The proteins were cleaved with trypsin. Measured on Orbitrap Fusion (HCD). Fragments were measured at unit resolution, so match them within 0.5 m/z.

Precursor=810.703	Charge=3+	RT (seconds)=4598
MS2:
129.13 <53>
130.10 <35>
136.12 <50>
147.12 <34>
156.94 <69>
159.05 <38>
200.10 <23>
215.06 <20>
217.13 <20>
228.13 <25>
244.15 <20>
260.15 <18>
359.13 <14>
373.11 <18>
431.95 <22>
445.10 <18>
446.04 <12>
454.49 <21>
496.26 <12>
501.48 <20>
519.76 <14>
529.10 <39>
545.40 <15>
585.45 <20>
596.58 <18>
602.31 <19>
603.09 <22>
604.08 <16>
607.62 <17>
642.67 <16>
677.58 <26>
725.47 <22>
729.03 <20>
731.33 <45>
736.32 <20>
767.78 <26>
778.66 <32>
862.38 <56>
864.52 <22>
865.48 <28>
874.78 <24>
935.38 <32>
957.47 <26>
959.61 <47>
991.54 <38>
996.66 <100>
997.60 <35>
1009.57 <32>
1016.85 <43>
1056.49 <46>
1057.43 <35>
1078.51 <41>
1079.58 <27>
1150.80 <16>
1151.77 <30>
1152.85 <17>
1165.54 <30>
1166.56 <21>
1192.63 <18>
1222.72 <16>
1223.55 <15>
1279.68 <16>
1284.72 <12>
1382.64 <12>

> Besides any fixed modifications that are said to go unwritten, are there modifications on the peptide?
Negative.

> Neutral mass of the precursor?
2429.087 Da, where the mass equals 3 times (m/z − 1.00728).

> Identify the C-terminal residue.
Lysine [K].

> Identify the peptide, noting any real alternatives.
  GFKGTWEELCNSSEMENEVLK (99%)

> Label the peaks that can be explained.
129.13: y1-18
147.12: y1
159.05: imm W
260.15: y2
359.13: y3
373.11: b4-17
431.95: y7^2+
496.26: y8^2+
602.31: y5
731.33: y6
862.38: y7
935.38: b8
991.54: y8
1078.51: y9
1079.58: y9 isotope
1165.54: y10
1166.56: y10 isotope
1279.68: y11
1382.64: y12

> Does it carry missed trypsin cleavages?
The peptide has 1, after K3.

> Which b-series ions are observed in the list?
b8.

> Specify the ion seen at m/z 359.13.
m/z 359.13 = y3; the last 3 residues (VLK), charge 1+.